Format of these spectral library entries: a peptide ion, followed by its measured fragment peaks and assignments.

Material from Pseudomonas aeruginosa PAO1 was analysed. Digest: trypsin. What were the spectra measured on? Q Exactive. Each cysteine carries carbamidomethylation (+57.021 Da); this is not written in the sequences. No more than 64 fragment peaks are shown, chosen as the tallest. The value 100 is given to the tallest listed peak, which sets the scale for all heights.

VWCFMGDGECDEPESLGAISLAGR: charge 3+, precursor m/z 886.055
185.165 5
199.108 3
210.025 7
227.103 8
232.140 3 y2
286.153 6 b2
287.099 7
288.204 5
289.096 7
296.124 9 internal-PES-H2O
303.178 4 y3
313.114 2
314.134 5 internal-PES
342.139 7
395.163 2
402.180 6
413.176 3
416.260 6 y4
418.139 6
446.187 5 b3
469.203 5
471.162 2
489.175 5
503.293 15 y5
516.315 8
557.233 2
558.200 6
576.204 5
584.339 2
585.828 6 y12++
600.244 3
616.378 11 y6
668.355 2
671.278 10
687.418 7 y7
689.288 7
744.313 2
744.435 40 y8
784.366 7
802.373 12
828.522 9
857.431 100
880.453 5
897.444 4
942.536 4
944.545 10 y10
970.516 52
1041.618 2
1043.548 2
1073.583 2 y11
1083.381 2
1083.604 45
1168.709 9
1170.640 19 y12
1172.661 2
1188.676 9
1196.689 17
1222.620 3
1239.671 5
1283.717 29
1301.748 4
1354.756 15
1366.832 5
1486.499 5 b12
Estimated probability: 99%

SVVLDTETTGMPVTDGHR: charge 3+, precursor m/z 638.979
147.112 3
157.133 5
159.113 60 a2
175.118 13 y1
176.019 5
178.052 18
185.129 3
185.164 13 internal-VL-CO
187.108 41 b2
187.143 3
204.133 3
210.025 16
212.040 4
213.160 3 internal-VL
229.118 4 internal-LD
231.096 3 internal-TE
240.132 4
241.155 3
286.175 20 b3
328.185 4 internal-VLD
331.021 11
364.207 5
365.203 4
369.198 16 y3
377.191 4
391.200 18 y7++
585.272 14 y5
629.835 5
684.338 5 y6
691.355 4
728.403 5
781.395 100 y7
859.497 4
866.441 4
877.410 4
901.489 4
912.433 11 y8
969.460 28 y9
1019.552 5
1070.493 18 y10
1171.555 16 y11
Estimated probability: 99%

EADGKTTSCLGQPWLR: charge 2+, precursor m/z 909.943
129.103 48
175.119 21 y1
178.053 27
183.075 6 b2-H2O
186.124 10 internal-GK
195.015 7
210.025 70
212.042 5
215.139 6
283.139 10 internal-GQP
288.203 7 y2
301.150 9 internal-DGK
347.010 6
483.221 8 b5-H2O
501.229 6 b5
566.260 6
571.334 71 y4
584.272 8 b6-H2O
602.278 25 b6
699.385 6 y5
700.389 8
723.888 6 y12++
752.389 22 y13++
756.419 35 y6
773.979 7
869.505 10 y7
891.927 10
900.935 56 parent-H2O++
1029.536 22 y8
1047.577 7
1116.554 36 y9
1217.607 55 y10
1260.696 6
1261.705 11
1300.621 7
1318.656 100 y11
1320.648 7
Estimated probability: 99%

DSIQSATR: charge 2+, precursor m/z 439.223
68.836 1
70.066 9
72.081 11
74.061 2 Imm-T
84.045 2 Imm-Q-NH3
84.081 11
86.097 100 Imm-L/I
88.040 2 a1
96.860 2
98.985 1
101.072 5 Imm-Q
110.072 2
112.087 1 Imm-R-NH3
116.071 1
129.102 13
133.061 2
145.097 1
146.003 1
147.113 1
157.134 4
173.129 13 internal-SI-CO
175.071 8 a2
175.119 8 y1
183.150 1
185.165 34
201.124 5 internal-SI
203.065 7 b2
208.040 2
210.027 1
213.160 21
238.138 1
242.151 4 internal-IQ
259.141 1 y2-NH3
270.145 6
272.645 5 y5-H2O++
274.187 1
276.166 4 y2
289.162 2
298.140 8 b3-H2O
298.669 1
312.228 1
322.120 1
338.191 2 y6++
347.197 7
376.194 11
434.236 31 y4
475.263 50
544.285 4 y5-H2O
545.271 8 y5-NH3
562.295 28 y5
574.330 6
649.315 4
675.380 6 y6
676.296 2
748.386 1
Estimated probability: 99%

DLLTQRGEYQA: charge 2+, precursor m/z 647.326
90.056 3 y1
92.017 7
101.071 20 Imm-Q
102.055 4 Imm-E
104.053 4
110.072 3
120.081 4
129.102 19
136.076 34 Imm-Y
143.118 8
178.053 24
181.098 4
183.112 3
199.181 8
200.103 25 y2-H2O
201.087 16 y2-NH3
201.123 100 a2
210.025 91
211.009 10
212.021 8
215.139 9 internal-LT
218.114 8 y2
229.118 62 b2
241.996 3
252.110 4
288.202 9
292.130 16 internal-YQ
342.201 12 b3
364.150 4 y3-NH3
404.193 3
410.719 3
424.228 3
462.246 4
474.268 9
545.303 9
673.361 11
685.361 11
723.344 4 y6
727.410 7 b6
751.319 4
752.370 6
772.431 4
834.378 7 y7-NH3
835.417 6
848.428 3
851.398 15 y7
852.416 4
863.395 15
865.449 4
885.481 4 a8
887.535 3
913.476 51 b8
935.424 12 y8-NH3
952.444 55 y8
976.477 7
984.555 4
991.429 3
1040.354 3
1048.532 14
1049.515 3
1065.537 25 y9
1068.486 3
1076.538 36 b9
1169.422 3
Estimated probability: 99%